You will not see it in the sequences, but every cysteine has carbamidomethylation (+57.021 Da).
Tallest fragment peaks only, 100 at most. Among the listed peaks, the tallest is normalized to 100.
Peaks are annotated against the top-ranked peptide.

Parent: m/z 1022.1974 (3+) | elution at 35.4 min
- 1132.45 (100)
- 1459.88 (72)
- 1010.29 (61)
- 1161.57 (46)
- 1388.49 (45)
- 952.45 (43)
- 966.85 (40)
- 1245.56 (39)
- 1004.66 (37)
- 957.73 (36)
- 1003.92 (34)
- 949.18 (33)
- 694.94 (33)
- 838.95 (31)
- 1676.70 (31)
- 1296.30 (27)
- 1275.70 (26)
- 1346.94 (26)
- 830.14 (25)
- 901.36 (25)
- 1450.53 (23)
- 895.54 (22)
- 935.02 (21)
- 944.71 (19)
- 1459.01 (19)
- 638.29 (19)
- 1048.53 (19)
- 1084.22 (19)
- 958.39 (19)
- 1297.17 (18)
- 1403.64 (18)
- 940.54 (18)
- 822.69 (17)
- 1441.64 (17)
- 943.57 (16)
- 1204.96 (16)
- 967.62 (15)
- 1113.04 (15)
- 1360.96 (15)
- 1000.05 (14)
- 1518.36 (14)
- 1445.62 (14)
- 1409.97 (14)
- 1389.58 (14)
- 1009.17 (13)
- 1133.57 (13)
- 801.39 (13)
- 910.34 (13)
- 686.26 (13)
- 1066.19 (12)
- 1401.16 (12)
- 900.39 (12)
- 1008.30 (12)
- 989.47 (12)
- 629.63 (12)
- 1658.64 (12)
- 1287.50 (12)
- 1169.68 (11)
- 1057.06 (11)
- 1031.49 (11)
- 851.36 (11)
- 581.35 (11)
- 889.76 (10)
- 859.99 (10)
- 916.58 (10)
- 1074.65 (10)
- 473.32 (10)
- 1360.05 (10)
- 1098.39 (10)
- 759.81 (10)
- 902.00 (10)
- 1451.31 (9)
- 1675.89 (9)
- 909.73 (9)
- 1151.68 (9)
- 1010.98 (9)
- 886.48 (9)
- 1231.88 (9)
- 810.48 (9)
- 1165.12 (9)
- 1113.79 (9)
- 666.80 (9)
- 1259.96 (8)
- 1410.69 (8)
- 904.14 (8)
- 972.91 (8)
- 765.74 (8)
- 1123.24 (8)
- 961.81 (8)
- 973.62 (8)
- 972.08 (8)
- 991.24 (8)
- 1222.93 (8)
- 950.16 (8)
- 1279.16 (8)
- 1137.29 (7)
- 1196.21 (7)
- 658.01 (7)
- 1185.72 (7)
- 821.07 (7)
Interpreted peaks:
y10	1132.45
b28++	1459.88
b11	1161.57
b13	1388.49
y18++	952.45
b19++	966.85
y11	1245.56
b13++	694.94
y16++	838.95
y16	1676.70
b12	1275.70
y17++	895.54
b12++	638.29
b10	1048.53
y13	1403.64
b26++	1360.96
b14	1445.62
b27++	1409.97
b13 iso1	1389.58
y10 iso1	1133.57
y7	801.39
b18++	910.34
y9	1031.49
b11++	581.35
b17++	859.99
y8	916.58
y4	473.32
y14++	759.81
y15++	810.48
b24-H2O++	1222.93
Candidates:
* SQGQLAHNVLLNIGTN(+0.98)GTITDDQAEQVVK	98%
Mods: deamidation on N16
Elemental formula: C129H214N38O48
Share of listed intensity explained: 43%
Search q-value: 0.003
From protein: Acyltransferase (lp_0856, F9UM68)
Location: 549-577
Taxon: Lactiplantibacillus plantarum
Residues the ladder does not order: S1-L10, Q23-E25

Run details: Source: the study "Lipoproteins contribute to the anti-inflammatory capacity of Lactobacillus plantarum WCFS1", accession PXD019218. Source species: Lactiplantibacillus plantarum WCFS1. Lactobacillus plantarum WCFS1 wild type and its lgt (prolipoprotein diacylglyceryl transferase) deletion mutant were compared by proteomics of culture supernatant proteins. The aim was to see how loss of lipoprotein acylation changes the secreted proteins, including release of lipoproteins. Sample details: strain: WCFS1; material: culture supernatant proteins; medium: chemically defined medium; extract: TCA precipitation, SDS-PAGE gel slices; genotype: lgt deletion mutant; fraction: gel slice 5. Proteolysis: trypsin. For these measurements the instrument was LTQ Orbitrap and fragmentation was done by CID. Fragments were measured at unit resolution, so match them within 0.5 m/z.